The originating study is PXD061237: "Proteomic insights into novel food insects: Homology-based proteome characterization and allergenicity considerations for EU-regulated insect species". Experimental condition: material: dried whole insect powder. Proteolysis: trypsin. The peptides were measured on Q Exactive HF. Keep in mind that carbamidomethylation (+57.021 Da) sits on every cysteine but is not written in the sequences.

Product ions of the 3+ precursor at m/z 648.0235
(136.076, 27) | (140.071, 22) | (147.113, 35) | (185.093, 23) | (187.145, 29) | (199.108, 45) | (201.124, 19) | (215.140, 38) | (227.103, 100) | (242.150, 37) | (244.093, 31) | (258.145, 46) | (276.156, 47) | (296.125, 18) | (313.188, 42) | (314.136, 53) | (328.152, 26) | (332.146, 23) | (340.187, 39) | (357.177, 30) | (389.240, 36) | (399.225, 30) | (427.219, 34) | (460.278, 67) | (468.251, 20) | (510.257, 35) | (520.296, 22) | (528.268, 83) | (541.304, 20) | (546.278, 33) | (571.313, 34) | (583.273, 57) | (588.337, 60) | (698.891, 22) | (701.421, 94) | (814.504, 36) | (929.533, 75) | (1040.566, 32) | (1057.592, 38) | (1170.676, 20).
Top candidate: ETTLTPEIQDLLQAIEK
Confidence: secure
Competing matches: none
Modified residues: none | Chemical formula: C85H144N20O31 | Calculated monoisotopic mass: 1941.0306 Da | Explained intensity: 86% | Backbone bonds with an ion: 12 of 16 | Residues the ladder does not order: E1-T3, L4-T5, P6-E7
Ions assigned: y1 at 147.113, TL-CO internal at 187.145, TP internal at 199.108, TL internal at 215.140, PE internal at 227.103, IQ internal at 242.150, QD internal at 244.093, y2-H2O at 258.145, y2 at 276.156, LQA internal at 313.188, b3-H2O at 314.136, TPE internal at 328.152, b3 at 332.146, PEI internal at 340.187, IQD internal at 357.177, y3 at 389.240, b4-H2O at 427.219, y4 at 460.278, y9-H2O++ at 520.296, b5-H2O at 528.268, b5 at 546.278, y5-NH3 at 571.313, PEIQD internal at 583.273, y5 at 588.337, y12++ at 698.891, y6 at 701.421, y7 at 814.504, y8 at 929.533, y9-NH3 at 1040.566, y9 at 1057.592, y10 at 1170.676